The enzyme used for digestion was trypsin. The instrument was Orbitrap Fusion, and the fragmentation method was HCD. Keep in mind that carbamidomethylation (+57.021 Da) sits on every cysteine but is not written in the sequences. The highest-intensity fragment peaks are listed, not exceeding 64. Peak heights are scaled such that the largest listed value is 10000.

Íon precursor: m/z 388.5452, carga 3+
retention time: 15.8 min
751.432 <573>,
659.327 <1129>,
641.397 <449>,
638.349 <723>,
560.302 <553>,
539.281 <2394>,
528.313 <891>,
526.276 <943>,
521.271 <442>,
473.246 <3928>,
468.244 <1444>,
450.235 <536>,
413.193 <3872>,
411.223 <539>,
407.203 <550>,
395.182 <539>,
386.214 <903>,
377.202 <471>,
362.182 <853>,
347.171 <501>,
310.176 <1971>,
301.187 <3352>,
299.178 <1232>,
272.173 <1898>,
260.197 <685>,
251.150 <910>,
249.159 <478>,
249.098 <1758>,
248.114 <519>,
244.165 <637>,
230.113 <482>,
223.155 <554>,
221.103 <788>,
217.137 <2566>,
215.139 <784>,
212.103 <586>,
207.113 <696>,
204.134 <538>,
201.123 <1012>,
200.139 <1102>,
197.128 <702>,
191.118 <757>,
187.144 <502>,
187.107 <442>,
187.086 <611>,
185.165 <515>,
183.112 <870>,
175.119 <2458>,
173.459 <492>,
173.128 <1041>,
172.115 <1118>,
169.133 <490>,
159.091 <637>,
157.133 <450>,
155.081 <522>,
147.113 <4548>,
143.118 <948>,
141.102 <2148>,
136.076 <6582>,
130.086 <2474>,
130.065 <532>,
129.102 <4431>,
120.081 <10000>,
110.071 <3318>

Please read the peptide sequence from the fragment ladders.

Charge 3+ and m/z 388.5452 put the neutral mass of the precursor at 1162.614 Da.

y series read C-terminus first; origin at water plus a proton (19.018):
y1 147.113: +128.095 = K
y2 310.176: +163.063 = Y
y3 411.223: +101.047 = T
y4 468.244: +57.021 = G
y5 539.281: +71.037 = A
y6 638.349: +99.068 = V
y7 751.432: +113.083 = L/I
End of the y ladder to MH+: 412.19 = a gap (residues unknown)

b ladder (N-terminus first), start = proton (1.007):
b? 413.193: +412.186 = a gap (residues unknown)
b? 526.276: +113.083 = L/I

From these steps alone: [412.186]LVAGTYK. Any L could be I.

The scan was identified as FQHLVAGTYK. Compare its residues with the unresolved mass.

- FQH: calculated 412.186, observed 412.186
The whole peptide comes to 1162.613 Da, against 1162.614 measured.

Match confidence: 99%
Ion assignments: 110.071 [immonium H], 120.081 [immonium F], 129.102 [y1-H2O], 130.086 [y1-NH3], 136.076 [immonium Y], 147.113 [y1], 212.103 [int(AGT-H2O)], 230.113 [int(AGT)], 251.150 [y7^3], 310.176 [y2], 377.202 [b7^2], 395.182 [b3-H2O], 411.223 [y3], 413.193 [b3], 450.235 [y4-H2O], 468.244 [y4], 521.271 [y5-H2O], 526.276 [b4], 539.281 [y5], 638.349 [y6], 751.432 [y7]